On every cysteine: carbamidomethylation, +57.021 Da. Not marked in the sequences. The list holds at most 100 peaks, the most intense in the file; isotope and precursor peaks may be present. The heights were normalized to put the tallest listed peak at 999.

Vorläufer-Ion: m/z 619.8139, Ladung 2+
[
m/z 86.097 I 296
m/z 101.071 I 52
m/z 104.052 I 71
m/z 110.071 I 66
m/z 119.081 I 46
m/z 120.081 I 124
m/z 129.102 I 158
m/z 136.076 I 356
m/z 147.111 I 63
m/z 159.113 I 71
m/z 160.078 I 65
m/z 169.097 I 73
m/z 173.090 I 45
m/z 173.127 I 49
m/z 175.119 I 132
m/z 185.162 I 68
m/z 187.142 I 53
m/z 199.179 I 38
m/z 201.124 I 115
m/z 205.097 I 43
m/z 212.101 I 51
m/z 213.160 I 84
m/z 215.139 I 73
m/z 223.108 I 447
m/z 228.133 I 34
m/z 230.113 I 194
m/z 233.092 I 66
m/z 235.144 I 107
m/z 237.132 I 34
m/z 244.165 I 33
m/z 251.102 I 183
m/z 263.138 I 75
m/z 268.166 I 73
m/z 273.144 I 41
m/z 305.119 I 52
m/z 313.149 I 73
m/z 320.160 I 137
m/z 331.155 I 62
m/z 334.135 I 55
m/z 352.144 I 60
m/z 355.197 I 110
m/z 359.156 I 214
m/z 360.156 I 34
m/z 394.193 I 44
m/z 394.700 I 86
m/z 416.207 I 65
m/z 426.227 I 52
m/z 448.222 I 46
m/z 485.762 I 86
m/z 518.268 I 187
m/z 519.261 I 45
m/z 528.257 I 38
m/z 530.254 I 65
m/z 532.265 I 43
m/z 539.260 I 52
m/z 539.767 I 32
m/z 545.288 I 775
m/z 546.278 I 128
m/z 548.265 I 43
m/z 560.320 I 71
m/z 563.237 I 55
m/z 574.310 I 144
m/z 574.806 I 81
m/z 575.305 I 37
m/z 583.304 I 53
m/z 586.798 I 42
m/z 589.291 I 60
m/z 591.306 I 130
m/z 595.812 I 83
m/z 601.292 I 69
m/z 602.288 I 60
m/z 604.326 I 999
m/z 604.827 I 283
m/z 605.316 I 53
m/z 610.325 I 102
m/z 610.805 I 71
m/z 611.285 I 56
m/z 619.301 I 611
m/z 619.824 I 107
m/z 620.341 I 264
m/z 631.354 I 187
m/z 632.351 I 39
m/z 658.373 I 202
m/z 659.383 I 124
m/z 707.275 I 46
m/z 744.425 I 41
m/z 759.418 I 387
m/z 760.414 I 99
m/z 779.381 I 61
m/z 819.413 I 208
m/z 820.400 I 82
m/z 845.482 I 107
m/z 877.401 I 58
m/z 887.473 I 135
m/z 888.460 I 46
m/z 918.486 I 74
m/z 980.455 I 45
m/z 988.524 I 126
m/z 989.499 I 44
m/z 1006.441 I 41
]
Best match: SYTQTIPLCR
Certainty: almost certain, 99%
Runners-up: none in contention
Mods: only the fixed ones; Molecular formula: C53H87N15O17S; Monoisotopic mass: 1237.6125 Da; Error: +0.6 ppm; Matched intensity: 29%; Cleavages seen: 6 of 9; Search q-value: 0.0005; Source protein: glutathione transferase (PSYICH_LOCUS2885, A0A9P0CJN4); Location: 61-70; Protein's organism: Psylliodes chrysocephalus; Order not fixed by the main ion series: S1-Y2, P7-C9
Explained peaks: 175.119 -> y1, 545.288 -> y4, 658.373 -> y5, 759.418 -> y6, 887.473 -> y7, 988.524 -> y8, 251.102 -> b2, 528.257 -> y4-NH3, 485.762 -> y8-H2O 2+, 233.092 -> b2-H2O, 334.135 -> b3-H2O, 223.108 -> a2, 610.805 -> precursor-H2O 2+, 86.097 -> immonium L/I, 101.071 -> immonium Q, 136.076 -> immonium Y

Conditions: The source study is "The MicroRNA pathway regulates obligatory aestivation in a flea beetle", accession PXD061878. The specimen is from Psylliodes chrysocephalus. Experimental condition: material: whole body, adult females (pool of 4). Protein digestion was performed with trypsin. For these measurements the instrument was Q Exactive and fragmentation was done by HCD.